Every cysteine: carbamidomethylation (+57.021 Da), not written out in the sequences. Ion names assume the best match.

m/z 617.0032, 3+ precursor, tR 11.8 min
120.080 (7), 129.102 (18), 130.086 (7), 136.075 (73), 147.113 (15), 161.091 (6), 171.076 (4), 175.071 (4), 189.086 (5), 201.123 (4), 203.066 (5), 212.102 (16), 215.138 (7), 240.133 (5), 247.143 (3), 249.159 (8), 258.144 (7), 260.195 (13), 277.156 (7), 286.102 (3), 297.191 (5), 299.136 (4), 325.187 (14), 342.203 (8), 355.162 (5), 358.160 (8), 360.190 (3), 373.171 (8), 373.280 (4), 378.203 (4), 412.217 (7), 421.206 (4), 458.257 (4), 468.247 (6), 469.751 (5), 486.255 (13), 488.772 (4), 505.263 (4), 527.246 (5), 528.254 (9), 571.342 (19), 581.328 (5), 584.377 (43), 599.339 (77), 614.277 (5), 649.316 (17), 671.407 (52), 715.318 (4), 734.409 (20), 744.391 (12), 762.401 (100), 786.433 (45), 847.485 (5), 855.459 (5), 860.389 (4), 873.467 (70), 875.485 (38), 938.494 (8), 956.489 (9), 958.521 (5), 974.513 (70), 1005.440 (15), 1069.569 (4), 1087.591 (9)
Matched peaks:
129.102,y1-H2O
130.086,y1-NH3
136.075,imm(Y)
147.113,y1
161.091,int. TS-CO
171.076,int. TS-H2O
175.071,int. SD-CO
189.086,int. TS
203.066,int. SD
212.102,int. PN
215.138,int. LT
240.133,b2-H2O
249.159,int. IY-CO
258.144,b2
260.195,y2
277.156,int. IY
299.136,int. SPN
325.187,int. PNI
342.203,int. DLI
355.162,b3-H2O
358.160,int. EDL
360.190,int. YLT-H2O
373.171,b3
373.280,y3
378.203,int. YLT
412.217,int. SPNI
458.257,a4
468.247,b4-H2O
486.255,b4
488.772,b8^2
505.263,int. DLIY
571.342,a5
581.328,b5-H2O
584.377,y5
599.339,b5
671.407,y6
734.409,a6
744.391,b6-H2O
762.401,b6
786.433,y7
847.485,a7
855.459,y8-H2O
873.467,y8
875.485,b7
958.521,b8-H2O
974.513,y9
1087.591,y10
Hits:
1. KEDLIYLTSDSPNILK [99%]
Precursor error: -0.1 ppm
Bonds covered: 13 of 15
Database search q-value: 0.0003
Neutral mass: 1847.988 Da

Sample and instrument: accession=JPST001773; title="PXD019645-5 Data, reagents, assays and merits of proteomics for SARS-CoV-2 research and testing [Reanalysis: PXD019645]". Proteins were proteolysed with trypsin. MS instrument: Orbitrap Fusion Lumos.